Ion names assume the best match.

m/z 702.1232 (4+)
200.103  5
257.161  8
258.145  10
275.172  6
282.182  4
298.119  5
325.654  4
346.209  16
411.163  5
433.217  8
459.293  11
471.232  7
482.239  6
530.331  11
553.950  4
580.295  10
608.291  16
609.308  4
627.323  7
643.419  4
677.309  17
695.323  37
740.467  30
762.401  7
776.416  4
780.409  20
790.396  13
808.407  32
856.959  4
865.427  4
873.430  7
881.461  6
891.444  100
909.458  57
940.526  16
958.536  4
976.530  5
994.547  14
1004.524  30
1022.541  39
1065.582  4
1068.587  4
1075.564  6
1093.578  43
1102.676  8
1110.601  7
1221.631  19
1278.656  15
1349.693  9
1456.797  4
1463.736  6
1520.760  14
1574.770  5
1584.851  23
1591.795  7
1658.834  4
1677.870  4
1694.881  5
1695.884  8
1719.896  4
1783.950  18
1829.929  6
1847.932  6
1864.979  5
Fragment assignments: int(AQ) at 200.10, y2-H2O at 257.16, y2-NH3 at 258.15, y2 at 275.17, int(PLA) at 282.18, y3 at 346.21, y4 at 459.29, b4 at 471.23, y5 at 530.33, a5 at 580.30, b5 at 608.29, y6 at 643.42, b6-H2O at 677.31, b6 at 695.32, y7 at 740.47, a7 at 780.41, b7-H2O at 790.40, b7 at 808.41, y16^2 at 856.96, a8 at 881.46, b8-H2O at 891.44, b8 at 909.46, y8 at 958.54, a9 at 994.55, b9-H2O at 1004.52, b9 at 1022.54, a10 at 1065.58, b10-H2O at 1075.56, b10 at 1093.58, b11 at 1221.63, b12 at 1278.66, b13 at 1349.69, y13 at 1456.80, b14 at 1463.74, b15 at 1520.76, b16-NH3 at 1574.77, y15 at 1584.85, b16 at 1591.80, y16-NH3 at 1695.88, b17 at 1719.90, y17 at 1783.95, b18-H2O at 1829.93
Candidate peptides: {"DAQRHSLTLAQGANGAKQW(+31.99)PLALAQK": "high, 90%"}
Mods: dioxidation on W19
Calculated mass: 2804.4682 Da
Mass error: -1.6 ppm
Bonds covered: 21 of 25
Protein's organism: Pseudomonas aeruginosa
Precursor neutral mass: 2804.464 Da
Stretches of unproven order: D1-R4, Q25-K26

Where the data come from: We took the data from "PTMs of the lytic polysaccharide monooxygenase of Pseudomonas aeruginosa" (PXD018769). Sample from Pseudomonas aeruginosa. Post-translational modifications of the lytic polysaccharide monooxygenase CbpD from Pseudomonas aeruginosa were characterised by mass spectrometry. The purified protein was digested with trypsin or chymotrypsin. Experimental condition: material: purified CbpD protein. Digestion was done with trypsin. Mass spectrometer: Q Exactive.